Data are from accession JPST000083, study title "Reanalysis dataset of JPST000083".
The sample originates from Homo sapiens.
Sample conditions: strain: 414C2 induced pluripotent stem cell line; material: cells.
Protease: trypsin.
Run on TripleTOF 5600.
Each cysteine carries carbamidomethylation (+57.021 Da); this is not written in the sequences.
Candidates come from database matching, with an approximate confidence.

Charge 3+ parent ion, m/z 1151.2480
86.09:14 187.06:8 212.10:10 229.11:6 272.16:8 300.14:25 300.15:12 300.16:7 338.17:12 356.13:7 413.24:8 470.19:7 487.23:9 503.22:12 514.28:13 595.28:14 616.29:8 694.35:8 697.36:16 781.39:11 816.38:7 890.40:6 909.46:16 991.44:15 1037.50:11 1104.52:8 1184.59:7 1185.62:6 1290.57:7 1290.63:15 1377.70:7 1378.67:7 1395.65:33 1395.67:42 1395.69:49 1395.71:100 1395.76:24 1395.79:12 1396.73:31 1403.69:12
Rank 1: DAIITCNPEEFIVEALQLPNFQQSVQEYR [probable]
PTMs: only the fixed ones
Calculated monoisotopic mass: 3450.6766 Da
Mass error: +13.2 ppm
Matched intensity: 27%
Backbone bonds with an ion: 10 of 28
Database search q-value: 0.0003
Marked peaks: 1395.67 is y11; 909.46 is y7; 595.28 is y4; 514.28 is b5; 300.15 is b3; 503.22 is PEEF internal; 781.39 is y6; 1037.50 is y8; 487.23 is PNFQ internal; 272.16 is a3; 413.24 is b4; 694.35 is y5; 1290.57 is b11